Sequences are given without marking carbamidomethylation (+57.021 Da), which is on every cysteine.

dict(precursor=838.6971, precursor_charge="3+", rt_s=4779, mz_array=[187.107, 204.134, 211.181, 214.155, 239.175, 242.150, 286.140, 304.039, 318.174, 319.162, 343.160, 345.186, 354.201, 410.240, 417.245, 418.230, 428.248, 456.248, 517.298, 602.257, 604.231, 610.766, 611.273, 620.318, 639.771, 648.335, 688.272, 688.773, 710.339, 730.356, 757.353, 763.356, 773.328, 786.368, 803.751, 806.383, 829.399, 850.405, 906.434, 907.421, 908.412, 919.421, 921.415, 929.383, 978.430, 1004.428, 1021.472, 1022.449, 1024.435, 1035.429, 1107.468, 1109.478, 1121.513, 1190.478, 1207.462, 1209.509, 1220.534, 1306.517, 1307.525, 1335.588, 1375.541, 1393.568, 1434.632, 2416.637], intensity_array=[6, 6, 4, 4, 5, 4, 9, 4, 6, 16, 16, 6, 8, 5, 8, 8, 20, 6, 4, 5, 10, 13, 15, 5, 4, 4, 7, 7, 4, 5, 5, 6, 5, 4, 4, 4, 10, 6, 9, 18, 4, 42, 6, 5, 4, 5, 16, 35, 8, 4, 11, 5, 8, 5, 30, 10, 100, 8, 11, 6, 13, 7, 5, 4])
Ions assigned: {"204.134": "y2", "319.162": "y3", "418.230": "y4", "517.298": "y5", "648.335": "y6", "763.356": "y7", "850.405": "y8", "907.421": "y9", "1022.449": "y10", "1121.513": "y11", "602.257": "b5", "773.328": "b7", "1035.429": "b9", "1207.462": "b11", "604.231": "b11^2+", "1306.517": "b12", "1393.568": "b13", "187.107": "y2-NH3", "1004.428": "y10-H2O", "1109.478": "y22-H2O^2+", "1375.541": "b13-H2O", "688.272": "b13-H2O^2+", "688.773": "b13-NH3^2+", "1307.525": "b12 M+1"}
Peptide: YDSVHGNFDGDVSVDGSDMVVN(deam)GK
How sure: 98%
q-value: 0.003; From protein: Glyceraldehyde-3-phosphate dehydrogenase (gap, A0A9E4N6D2); Neutral mass: 2513.069 Da; Order not shown by the fragments: Y1-H5, G6-N7, F8-D9, G10-D11, G23-K24

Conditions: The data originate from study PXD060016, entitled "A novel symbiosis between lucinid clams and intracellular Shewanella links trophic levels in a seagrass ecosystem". Cleaved with trypsin. Instrument: Q Exactive HF; fragmentation: HCD.